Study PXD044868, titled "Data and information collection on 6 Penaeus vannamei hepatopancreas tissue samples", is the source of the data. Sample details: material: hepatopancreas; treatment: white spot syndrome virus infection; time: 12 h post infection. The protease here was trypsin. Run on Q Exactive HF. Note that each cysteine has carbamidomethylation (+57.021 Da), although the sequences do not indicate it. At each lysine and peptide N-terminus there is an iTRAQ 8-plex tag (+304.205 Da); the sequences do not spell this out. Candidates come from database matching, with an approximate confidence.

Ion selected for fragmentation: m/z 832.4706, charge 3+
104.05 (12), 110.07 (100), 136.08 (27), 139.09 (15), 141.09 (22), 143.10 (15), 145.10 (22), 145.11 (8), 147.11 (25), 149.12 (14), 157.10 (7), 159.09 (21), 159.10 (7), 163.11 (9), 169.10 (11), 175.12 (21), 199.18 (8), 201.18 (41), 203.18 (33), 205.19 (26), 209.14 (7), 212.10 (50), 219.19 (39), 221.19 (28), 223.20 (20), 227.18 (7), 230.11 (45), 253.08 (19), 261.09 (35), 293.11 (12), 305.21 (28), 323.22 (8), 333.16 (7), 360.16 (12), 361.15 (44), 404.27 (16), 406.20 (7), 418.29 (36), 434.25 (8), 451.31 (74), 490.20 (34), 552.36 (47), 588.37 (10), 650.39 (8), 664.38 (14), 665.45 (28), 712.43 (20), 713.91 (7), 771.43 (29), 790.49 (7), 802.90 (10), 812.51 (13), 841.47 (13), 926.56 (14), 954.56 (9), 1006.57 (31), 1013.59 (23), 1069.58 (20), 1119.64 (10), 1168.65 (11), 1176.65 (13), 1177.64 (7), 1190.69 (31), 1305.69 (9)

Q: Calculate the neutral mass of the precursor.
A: 2494.390 Da, from (m/z − 1.00728) × 3.

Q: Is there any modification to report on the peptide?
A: Nope.

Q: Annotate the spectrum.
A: 110.07 (imm(H)), 451.31 (y1), 418.29 (b1), 1190.69 (b9), 1006.57 (b7), 771.43 (b12²⁺), 712.43 (y4), 1069.58 (y7), 664.38 (b10²⁺), 841.47 (y5), 1168.65 (y8), 1119.64 (b8), 954.56 (y6), 1305.69 (y9), 790.49 (b5), 713.91 (b11²⁺)

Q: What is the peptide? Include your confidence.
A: LTGTITDIAHVDIEGGFK
Assignment confidence: 0.99

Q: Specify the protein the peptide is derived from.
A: Beta-1,3-glucan-binding protein (P81182), residues 650 to 667; it is shared, with other genes numbering 2.

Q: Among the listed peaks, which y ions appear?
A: y1, y4, y5, y6, y7, y8 and y9.